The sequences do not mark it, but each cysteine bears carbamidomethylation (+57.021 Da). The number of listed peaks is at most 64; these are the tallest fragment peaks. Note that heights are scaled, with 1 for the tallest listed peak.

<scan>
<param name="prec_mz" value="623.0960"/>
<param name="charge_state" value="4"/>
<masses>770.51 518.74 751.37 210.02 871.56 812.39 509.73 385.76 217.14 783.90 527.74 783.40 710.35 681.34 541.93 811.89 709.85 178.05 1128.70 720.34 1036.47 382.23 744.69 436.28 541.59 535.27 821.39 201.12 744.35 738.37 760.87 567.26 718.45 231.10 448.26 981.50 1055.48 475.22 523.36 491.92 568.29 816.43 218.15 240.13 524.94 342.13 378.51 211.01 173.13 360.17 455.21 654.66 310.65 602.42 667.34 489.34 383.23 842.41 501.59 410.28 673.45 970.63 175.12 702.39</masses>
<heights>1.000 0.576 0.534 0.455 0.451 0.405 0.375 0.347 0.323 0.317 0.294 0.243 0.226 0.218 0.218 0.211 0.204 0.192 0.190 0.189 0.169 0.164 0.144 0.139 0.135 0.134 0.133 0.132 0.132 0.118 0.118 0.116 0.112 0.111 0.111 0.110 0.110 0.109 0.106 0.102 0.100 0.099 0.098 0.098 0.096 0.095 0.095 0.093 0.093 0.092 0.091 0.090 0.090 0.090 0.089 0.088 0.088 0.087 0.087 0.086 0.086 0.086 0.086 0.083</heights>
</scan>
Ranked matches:
* RRS(+79.97)PAAFTSPPIGTVTPALKLTK	fairly high, 85%
* RRSPAAFTS(+79.97)PPIGTVTPALKLTK	very low, 15%
The site of the modification is ambiguous.
Modified residues: phosphorylation on S3 | Elemental formula: C109H186N31O33P | Theoretical neutral mass: 2488.3567 Da | Backbone bonds with an ion: 10 of 22 | Protein match: Polymerase delta-interacting protein 3 (Poldip3, Q8BG81) | Position in protein: 125-147
Fragment annotation (best match): 173.13 internal TV-CO, 201.12 internal TV, 240.13 internal PAA, 360.17 b6^2+, 382.23 b3-H3PO4, 383.23 internal TPAL, 385.76 y7^2+, 410.28 internal PALK, 436.28 y8^2+, 475.22 b8-H2O^2+, 489.34 y4, 518.74 b9-H2O^2+, 523.36 internal PALKL, 527.74 b9^2+, 567.26 b10-H2O^2+, 602.42 y5, 673.45 y6, 681.34 b12^2+, 709.85 b13^2+, 710.35 b13^2+ iso1, 718.45 y14^2+, 751.37 b14-H2O^2+, 770.51 y7, 871.56 y8, 970.63 y9, 1036.47 b9-H2O, 1128.70 y11

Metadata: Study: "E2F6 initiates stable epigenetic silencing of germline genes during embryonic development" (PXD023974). Sample organism: Mus musculus. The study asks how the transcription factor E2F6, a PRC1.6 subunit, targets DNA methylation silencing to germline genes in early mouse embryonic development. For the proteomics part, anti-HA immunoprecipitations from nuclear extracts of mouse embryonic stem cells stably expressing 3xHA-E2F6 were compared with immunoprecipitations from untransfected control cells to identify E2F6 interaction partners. The mass spectrometer used for acquisition was Q Exactive Plus.